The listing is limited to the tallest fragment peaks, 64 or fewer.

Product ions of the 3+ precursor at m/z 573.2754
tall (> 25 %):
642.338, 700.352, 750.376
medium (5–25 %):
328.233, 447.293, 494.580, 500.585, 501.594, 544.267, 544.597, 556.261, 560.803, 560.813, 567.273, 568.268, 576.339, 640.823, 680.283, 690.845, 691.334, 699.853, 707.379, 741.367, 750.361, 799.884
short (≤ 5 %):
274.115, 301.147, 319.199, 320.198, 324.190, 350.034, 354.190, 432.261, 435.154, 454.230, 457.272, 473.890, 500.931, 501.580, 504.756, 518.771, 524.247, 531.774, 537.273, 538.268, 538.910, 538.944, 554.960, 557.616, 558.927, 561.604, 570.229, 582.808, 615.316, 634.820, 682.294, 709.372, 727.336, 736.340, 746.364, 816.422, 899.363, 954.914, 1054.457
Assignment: SMTDYGKDLMEKAKT (0.99)
Modified residues: none; Chemical formula: C72H120N18O26S2; Precursor mass error: -1.1 ppm; Cleavages seen: 10 of 14; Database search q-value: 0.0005; Source protein: Apolipoprotein A-II (Apoa2, P09813); Location: 40-54; Protein's organism: Mus musculus; Precursor neutral mass: 1716.804 Da; Stretches of unproven order: G6-L9, A13-K14
Fragment matches:
319.20: y(3)
447.29: y(4)
576.34: y(5)
707.38: y(6)
354.19: y(6)++
560.80: y(10)++
642.34: y(11)++
699.85: y(12)++
750.38: y(13)++
500.59: y(13)+++
544.27: y(14)+++
435.15: b(4)
799.88: b(14)++
690.85: y(12)-H2O++
691.33: y(12)-NH3++
741.37: y(13)-H2O++
567.27: precursor-H2O+++
328.23: internal KAK
544.60: y(14)+++ 13C
700.35: y(12)++ 13C

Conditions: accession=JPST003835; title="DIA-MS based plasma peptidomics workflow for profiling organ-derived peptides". organism=Mus musculus. The sample: material: plasma; extract: endogenous peptide extract. Was there a digestion step? No, the peptides were measured without protease treatment. Mass spectrometer: timsTOF HT.